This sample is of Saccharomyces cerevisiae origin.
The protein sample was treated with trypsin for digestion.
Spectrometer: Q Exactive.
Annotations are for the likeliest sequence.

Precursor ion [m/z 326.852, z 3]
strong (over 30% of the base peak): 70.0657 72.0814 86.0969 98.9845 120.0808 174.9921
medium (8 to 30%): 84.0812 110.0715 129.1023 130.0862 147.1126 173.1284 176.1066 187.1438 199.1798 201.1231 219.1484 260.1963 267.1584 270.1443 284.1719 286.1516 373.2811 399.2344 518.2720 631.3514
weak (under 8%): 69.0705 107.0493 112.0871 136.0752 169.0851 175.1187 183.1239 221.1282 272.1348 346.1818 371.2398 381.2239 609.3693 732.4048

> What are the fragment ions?
72.0814: immonium V
84.0812: immonium K-NH3
86.0969: immonium L/I
110.0715: immonium H
120.0808: immonium F
129.1023: y1-H2O+
130.0862: y1-NH3+
147.1126: y1+
173.1284: int(LS-CO)
201.1231: int(LS)
219.1484: a2+
284.1719: y2+
518.2720: y4+
631.3514: y5+
732.4048: y6+

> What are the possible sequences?
1. VFTLSFHK (99%)